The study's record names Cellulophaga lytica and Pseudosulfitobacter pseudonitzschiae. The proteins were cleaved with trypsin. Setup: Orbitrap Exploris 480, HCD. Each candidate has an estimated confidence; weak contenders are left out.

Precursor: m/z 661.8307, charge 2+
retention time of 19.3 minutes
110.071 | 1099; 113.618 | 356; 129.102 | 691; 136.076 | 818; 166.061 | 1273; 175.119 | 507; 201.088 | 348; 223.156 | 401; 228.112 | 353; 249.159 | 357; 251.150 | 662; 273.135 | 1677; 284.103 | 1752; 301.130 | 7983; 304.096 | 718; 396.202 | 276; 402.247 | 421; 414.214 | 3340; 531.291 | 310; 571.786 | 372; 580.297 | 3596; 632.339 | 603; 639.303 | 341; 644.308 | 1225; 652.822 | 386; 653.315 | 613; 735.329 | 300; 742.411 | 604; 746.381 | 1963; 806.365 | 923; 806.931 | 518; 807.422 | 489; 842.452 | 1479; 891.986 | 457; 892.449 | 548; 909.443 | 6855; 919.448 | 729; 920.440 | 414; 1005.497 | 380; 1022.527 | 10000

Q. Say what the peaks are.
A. 175.119 (y1 +R) | 402.247 (y3 +IN) | 531.291 (y4 +E) | 632.339 (y5 +T) | 746.381 (y6 +N) | 909.443 (y7 +Y) | 1022.527 (y8 +L) | 580.297 (y9^2 +H) | 301.130 (b2 +YH) | 414.214 (b3 +L) | 1005.497 (y8-NH3) | 571.786 (y9-NH3^2) | 396.202 (b3-H2O) | 273.135 (a2) | 652.822 (precursor-H2O^2) | 653.315 (precursor-NH3^2) | 223.156 (HL-CO internal) | 251.150 (HL internal) | 110.071 (H immonium) | 136.076 (Y immonium)

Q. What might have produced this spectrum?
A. YHLYNTEINR, 99%